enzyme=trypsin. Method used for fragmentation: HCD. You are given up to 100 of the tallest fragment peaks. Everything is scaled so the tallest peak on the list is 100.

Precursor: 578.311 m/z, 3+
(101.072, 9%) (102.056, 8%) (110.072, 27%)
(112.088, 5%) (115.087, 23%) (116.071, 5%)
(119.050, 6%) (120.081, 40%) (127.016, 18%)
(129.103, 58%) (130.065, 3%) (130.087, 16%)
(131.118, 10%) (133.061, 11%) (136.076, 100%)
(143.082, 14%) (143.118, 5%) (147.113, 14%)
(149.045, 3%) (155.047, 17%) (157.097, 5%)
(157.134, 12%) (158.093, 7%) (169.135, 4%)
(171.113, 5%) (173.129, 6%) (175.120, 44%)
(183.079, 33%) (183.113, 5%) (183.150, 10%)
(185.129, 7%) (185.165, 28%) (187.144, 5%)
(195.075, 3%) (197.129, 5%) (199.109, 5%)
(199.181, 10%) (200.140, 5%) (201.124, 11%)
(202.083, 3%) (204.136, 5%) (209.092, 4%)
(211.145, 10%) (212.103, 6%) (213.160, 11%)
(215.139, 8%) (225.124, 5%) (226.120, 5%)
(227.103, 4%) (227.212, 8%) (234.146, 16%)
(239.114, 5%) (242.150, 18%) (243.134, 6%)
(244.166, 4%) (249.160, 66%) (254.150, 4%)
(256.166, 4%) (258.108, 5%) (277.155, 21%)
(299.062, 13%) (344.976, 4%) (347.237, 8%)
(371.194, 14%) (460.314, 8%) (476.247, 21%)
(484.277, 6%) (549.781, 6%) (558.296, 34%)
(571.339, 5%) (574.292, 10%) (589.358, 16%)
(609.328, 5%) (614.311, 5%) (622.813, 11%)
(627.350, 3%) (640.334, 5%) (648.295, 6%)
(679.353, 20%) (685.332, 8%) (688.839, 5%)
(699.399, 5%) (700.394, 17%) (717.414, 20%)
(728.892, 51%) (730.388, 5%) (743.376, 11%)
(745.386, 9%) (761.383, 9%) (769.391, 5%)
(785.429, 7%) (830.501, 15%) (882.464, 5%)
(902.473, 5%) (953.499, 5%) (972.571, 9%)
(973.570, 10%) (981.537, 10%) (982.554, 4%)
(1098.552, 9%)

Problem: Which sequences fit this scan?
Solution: YIVIEPTRIGDETAR, probability 99%

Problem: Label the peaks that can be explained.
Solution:
- 175.120: y1
- 476.247: y4
- 648.295: y6
- 761.383: y7
- 558.296: y10++
- 622.813: y11++
- 679.353: y12++
- 728.892: y13++
- 785.429: y14++
- 277.155: b2
- 158.093: y1-NH3
- 743.376: y7-H2O
- 1098.552: y10-NH3
- 549.781: y10-NH3++
- 614.311: y11-NH3++
- 249.160: a2
- 102.056: immonium E
- 112.088: immonium R-NH3
- 136.076: immonium Y

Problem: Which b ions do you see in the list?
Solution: b2.

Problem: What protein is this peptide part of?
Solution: Transmembrane protein 11, mitochondrial (TMEM11, P17152), residues 59 to 73.